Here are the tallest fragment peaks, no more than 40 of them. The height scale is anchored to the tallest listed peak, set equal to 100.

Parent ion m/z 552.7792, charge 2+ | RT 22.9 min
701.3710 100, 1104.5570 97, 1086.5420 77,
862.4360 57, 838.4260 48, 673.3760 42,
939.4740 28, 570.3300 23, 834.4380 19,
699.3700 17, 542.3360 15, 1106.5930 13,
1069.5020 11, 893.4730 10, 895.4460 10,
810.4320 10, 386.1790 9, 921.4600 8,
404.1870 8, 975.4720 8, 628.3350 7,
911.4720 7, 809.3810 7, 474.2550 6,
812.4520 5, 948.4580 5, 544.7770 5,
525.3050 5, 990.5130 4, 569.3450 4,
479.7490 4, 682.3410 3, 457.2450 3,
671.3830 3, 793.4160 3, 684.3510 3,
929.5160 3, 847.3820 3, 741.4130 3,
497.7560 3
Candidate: RTAAGLMHTF (confidence 0.99)
Modified residues: none | Chemical formula: C48H77N15O13S | Mass error: -9.7 ppm | Share of listed intensity explained: 58% | Cleavages seen: 6 of 9 | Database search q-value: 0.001 | Order taken from the database: T2-G5
Identified fragments: 386.1790: y3-H2O, 404.1870: y3, 457.2450: b5, 542.3360: a6, 570.3300: b6, 673.3760: a7, 684.3510: b7-NH3, 701.3710: b7, 810.4320: a8, 838.4260: b8, 911.4720: a9, 921.4600: b9-H2O, 939.4740: b9, 948.4580: y9, 1104.5570: prec

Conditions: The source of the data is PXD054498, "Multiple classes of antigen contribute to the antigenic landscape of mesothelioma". The sample comes from Homo sapiens. The sample: material: pleural effusion cells; clinical group: epithelioid malignant pleural mesothelioma; extract: HLA class I peptides (W6/32 immunoprecipitation). Peptides analyzed as is, no protease digest. These spectra were measured on Bruker Daltonics timsTOF series.